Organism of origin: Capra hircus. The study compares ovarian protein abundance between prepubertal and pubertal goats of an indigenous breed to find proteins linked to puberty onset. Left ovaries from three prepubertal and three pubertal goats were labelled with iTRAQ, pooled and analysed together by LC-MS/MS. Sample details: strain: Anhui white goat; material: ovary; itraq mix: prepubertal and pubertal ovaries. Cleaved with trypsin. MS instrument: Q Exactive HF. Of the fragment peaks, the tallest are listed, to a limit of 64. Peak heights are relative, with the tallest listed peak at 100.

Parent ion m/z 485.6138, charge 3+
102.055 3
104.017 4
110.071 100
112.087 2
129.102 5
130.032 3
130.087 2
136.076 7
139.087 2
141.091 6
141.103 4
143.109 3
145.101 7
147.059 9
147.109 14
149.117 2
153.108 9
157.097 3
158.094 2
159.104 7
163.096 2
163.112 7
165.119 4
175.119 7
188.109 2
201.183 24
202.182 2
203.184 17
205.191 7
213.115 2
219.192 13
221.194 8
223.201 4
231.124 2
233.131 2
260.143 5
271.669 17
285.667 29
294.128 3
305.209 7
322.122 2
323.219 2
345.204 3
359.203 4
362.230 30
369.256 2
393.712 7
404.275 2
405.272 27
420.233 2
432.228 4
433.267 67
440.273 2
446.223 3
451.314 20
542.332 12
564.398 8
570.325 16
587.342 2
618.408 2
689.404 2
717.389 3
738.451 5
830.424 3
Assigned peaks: 451.314 [y1 +K(+304.21)], 564.398 [y2 +L], 738.451 [y3 +C(+71.04)], 362.230 [b1 +(+304.21)-G], 433.267 [b2 +A], 570.325 [b3 +H], 285.667 [b3 2+], 717.389 [b4 +F], 359.203 [b4 2+], 446.223 [b5 2+ +C(+71.04)], 405.272 [a2], 542.332 [a3], 110.071 [immonium H], 305.209 [intact tag]
Top candidate: (+304.21)-GAHFC(+71.04)LK(+304.21)
Match confidence: 90%
Modified residues: an iTRAQ 8-plex tag on the N-terminus, propionamide on C5 and an iTRAQ 8-plex tag on K7
Elemental formula: C52[13C]14H107N17[15N]2O15S
Monoisotopic mass: 1453.8325 Da
Error: -8.9 ppm
Cleavages seen: 6 of 6